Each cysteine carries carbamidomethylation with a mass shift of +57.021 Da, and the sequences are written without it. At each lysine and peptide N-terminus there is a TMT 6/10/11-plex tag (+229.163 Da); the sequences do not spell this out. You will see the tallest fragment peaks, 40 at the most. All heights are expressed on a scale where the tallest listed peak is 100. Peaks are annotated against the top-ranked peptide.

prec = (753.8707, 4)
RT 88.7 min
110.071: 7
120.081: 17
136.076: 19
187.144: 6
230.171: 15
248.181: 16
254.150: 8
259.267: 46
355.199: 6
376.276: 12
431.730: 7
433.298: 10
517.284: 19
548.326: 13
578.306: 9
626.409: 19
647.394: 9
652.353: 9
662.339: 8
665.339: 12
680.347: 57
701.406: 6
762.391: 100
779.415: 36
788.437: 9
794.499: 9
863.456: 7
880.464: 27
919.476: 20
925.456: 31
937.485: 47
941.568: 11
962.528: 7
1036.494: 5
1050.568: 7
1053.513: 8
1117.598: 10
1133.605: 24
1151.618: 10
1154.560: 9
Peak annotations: 578.306 y5, 665.339 y6 +S, 762.391 y7 +P, 925.456 y8 +Y, 1053.513 y9 +Q, 1154.560 y10 +T, 517.284 b3 +EAS, 680.347 b4 +Y, 779.415 b5 +V, 880.464 b6 +T, 937.485 b7 +G, 1050.568 b8 +I, 1151.618 b9 +T, 1036.494 y9-NH3, 662.339 b4-H2O, 919.476 b7-H2O, 1133.605 b9-H2O, 652.353 a4, 120.081 F immonium, 136.076 Y immonium, 230.171 tag ion
Assignment: EASYVTGITLFADGGM[Oxidation]TQYPSFQAGR
Posterior probability: 99%
Modifications: oxidation on M16; Theoretical neutral mass: 3011.4538 Da; Error: -0.0 ppm; Protein: Glucose 1-dehydrogenase (gdh, P12310); Position in protein: 235-260; Organism: Bacillus subtilis; Residues the ladder does not order: E1-S3, L10-M16, F22-R26

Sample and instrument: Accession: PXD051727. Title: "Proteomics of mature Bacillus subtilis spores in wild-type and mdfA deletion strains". The biological source of the sample is Bacillus subtilis PY79. Conditions of this sample: strain: PY79; material: mature spores; extract: high pH reversed-phase peptide fraction; fraction: 5. Proteolysis: trypsin. Instrument | Orbitrap Fusion.